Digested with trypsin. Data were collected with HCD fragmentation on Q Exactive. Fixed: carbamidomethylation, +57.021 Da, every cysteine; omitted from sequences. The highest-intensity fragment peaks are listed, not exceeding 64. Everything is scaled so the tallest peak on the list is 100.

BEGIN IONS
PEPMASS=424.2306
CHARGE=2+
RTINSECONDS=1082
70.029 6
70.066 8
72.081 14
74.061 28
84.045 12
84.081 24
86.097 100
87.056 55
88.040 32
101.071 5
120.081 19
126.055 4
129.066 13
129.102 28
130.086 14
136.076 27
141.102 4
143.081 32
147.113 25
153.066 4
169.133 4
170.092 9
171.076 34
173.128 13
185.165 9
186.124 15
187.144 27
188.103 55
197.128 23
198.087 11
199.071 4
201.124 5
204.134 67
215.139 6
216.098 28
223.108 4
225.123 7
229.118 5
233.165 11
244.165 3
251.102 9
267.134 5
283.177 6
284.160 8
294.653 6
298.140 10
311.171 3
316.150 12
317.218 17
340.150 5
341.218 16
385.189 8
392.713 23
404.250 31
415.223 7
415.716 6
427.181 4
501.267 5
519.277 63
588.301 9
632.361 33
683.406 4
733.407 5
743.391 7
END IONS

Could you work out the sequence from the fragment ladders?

The uncharged mass of the precursor at m/z 424.2306 (2+) is 846.447 Da.

Here is the y series, read from the C-terminus and starting from water plus a proton (19.018):
y1 147.113: +128.095 = K
y2 204.134: +57.021 = G
y3 317.218: +113.084 = L/I
y4 404.250: +87.032 = S
y5 519.277: +115.027 = D
y6 632.361: +113.084 = L/I
y7 733.407: +101.046 = T
Final y -> MH+: 114.05 = N

With a calculated mass of 846.445 Da, NTLDSLGK is the matched peptide. Caveat: nothing in these steps tells L from I.

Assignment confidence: 99%
Labelled peaks:
74.061 → immonium T
84.081 → immonium K-NH3
86.097 → immonium L/I
87.056 → a1
88.040 → immonium D
129.102 → y1-H2O
130.086 → y1-NH3
147.113 → y1
173.128 → SL-CO internal
186.124 → y2-H2O
187.144 → TL-CO internal
188.103 → a2
197.128 → TL-H2O internal
198.087 → b2-H2O
199.071 → b2-NH3
201.124 → SL internal
204.134 → y2
215.139 → TL internal
216.098 → b2
229.118 → LD internal
298.140 → LDS-H2O internal
311.171 → b3-H2O
316.150 → LDS internal
317.218 → y3
404.250 → y4
415.223 → precursor-H2O++
415.716 → precursor-NH3++
427.181 → b4-NH3
501.267 → y5-H2O
519.277 → y5
632.361 → y6
733.407 → y7